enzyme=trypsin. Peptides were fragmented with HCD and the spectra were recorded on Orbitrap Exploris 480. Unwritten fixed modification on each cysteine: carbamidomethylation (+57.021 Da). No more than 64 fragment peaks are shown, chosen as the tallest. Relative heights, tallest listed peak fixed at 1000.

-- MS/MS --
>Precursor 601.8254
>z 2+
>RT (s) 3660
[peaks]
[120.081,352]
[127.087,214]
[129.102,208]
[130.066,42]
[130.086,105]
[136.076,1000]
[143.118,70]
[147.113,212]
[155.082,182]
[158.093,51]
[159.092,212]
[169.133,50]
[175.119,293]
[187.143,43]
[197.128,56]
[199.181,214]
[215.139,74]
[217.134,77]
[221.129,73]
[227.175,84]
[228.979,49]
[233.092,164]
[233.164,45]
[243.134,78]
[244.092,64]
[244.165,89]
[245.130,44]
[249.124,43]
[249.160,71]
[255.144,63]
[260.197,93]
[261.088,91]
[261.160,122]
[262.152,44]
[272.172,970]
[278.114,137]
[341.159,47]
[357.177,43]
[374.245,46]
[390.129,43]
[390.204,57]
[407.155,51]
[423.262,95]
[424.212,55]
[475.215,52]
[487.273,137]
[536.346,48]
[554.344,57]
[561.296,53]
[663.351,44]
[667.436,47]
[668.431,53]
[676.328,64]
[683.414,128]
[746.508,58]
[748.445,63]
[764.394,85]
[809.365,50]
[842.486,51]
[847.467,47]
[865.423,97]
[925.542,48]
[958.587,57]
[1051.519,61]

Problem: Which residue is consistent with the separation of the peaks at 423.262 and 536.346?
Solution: The interval measures 113.084 and matches leucine or isoleucine (L/I), residue mass 113.084.

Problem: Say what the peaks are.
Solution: y(1) = 147.113; y(2) = 260.197; y(3) = 423.262; y(4) = 536.346; y(5) = 683.414; y(7) = 925.542; b(2) = 278.114; b(3) = 407.155; y(1)-H2O = 129.102; y(1)-NH3 = 130.086; b(2)-NH3 = 261.088; b(3)-NH3 = 390.129; NEI internal = 357.177; IFL internal = 374.245; EIF internal = 390.204; imm. F = 120.081; imm. Y = 136.076

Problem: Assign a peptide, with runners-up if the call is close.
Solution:
1) YNEIFLYIK, firm, 99%

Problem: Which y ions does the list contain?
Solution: y1, y2, y3, y4, y5 and y7.